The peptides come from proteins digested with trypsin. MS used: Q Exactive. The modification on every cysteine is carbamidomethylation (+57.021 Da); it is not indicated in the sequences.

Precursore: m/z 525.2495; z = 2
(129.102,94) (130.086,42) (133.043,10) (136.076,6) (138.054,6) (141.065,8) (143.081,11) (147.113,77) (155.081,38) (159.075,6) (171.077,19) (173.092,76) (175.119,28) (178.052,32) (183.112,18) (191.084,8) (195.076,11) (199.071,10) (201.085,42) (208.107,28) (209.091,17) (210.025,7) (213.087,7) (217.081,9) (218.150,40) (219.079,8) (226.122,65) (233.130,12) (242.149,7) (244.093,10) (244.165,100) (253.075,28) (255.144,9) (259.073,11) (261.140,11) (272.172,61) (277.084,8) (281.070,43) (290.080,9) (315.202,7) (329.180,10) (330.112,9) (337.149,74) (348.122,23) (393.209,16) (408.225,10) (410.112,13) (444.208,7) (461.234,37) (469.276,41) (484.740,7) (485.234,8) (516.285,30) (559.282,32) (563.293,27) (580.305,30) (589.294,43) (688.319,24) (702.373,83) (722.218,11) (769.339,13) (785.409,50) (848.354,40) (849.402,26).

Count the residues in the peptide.
Peptide length = 9 residues.

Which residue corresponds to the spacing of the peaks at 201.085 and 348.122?
They sit 147.037 apart, and that matches methionine (M) with oxidation (residue mass 147.035).

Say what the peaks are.
y1	147.113
y2	218.150
y4	461.234
y5	589.294
y6	702.373
y7	849.402
b2	201.085
b3	348.122
y1-18	129.102
y1-17	130.086
y3-18	329.180
y4-17	444.208
y7-64	785.409
b3-18	330.112
a2	173.092
LQNE internal	485.234

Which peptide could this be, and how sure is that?
- AEM(+15.99)LQNEAK | secure, 99%

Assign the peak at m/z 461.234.
The ion at m/z 461.234 is y4, corresponding to the last 4 residues (NEAK), charge 1+.

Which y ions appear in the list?
y1, y2, y4, y5, y6 and y7.